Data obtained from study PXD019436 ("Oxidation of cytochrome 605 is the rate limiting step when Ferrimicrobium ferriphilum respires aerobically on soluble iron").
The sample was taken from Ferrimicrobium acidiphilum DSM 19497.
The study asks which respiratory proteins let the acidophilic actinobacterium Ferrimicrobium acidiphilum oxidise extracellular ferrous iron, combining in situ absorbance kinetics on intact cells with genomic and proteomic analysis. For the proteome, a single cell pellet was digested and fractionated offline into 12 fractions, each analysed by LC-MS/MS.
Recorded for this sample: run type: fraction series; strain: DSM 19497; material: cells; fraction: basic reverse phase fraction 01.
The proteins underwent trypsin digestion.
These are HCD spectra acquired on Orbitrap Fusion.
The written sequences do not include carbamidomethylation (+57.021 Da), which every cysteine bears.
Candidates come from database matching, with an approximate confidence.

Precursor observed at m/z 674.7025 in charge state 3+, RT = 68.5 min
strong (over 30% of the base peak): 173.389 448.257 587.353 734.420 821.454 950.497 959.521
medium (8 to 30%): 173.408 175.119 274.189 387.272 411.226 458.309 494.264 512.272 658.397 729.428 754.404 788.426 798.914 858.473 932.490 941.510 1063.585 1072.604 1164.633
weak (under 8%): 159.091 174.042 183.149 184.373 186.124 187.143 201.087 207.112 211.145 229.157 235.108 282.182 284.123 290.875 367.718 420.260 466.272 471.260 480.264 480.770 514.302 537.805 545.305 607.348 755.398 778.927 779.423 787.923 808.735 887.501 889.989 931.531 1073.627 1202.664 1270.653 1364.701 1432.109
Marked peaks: 175.119 is y1 +R; 274.189 is y2 +V; 387.272 is y3 +I; 458.309 is y4 +A; 587.353 is y5 +E; 734.420 is y6 +F; 367.718 is y6²⁺; 821.454 is y7 +S; 411.226 is y7²⁺; 950.497 is y8 +E; 1063.585 is y9 +I; 1164.633 is y10 +T; 1364.701 is y12 +AE; 787.923 is y14²⁺ +PI; 186.124 is b2 +GK; 448.257 is b4 +YV; 545.305 is b5 +P; 658.397 is b6 +I; 729.428 is b7 +A; 858.473 is b8 +E; 959.521 is b9 +T; 480.264 is b9²⁺; 1072.604 is b10 +I; 932.490 is y8-H2O; 778.927 is y14-H2O²⁺; 779.423 is y14-NH3²⁺; 941.510 is b9-H2O; 471.260 is b9-H2O²⁺; 1270.653 is b12-H2O; 420.260 is a4; 931.531 is a9; 183.149 is internal PI-CO; 201.087 is internal AE; 207.112 is internal SF-CO; 211.145 is internal PI; 235.108 is internal SF; 282.182 is internal PIA; 512.272 is internal PIAET; 480.770 is b9²⁺ M+1; 788.426 is y14²⁺ M+1
Candidate: GKYVPIAETIESFEAIVR, confident, 99%
PTMs: none | Chemical formula: C93H148N22O28 | Calculated monoisotopic mass: 2021.0833 Da | Mass error: +1.2 ppm | Backbone bonds with an ion: 15 of 17 | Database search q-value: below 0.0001 | Source protein: ATP synthase subunit beta (atpD1, A0A0D8FYN2) | Residues whose order the peaks leave open: G1-K2, Y3-V4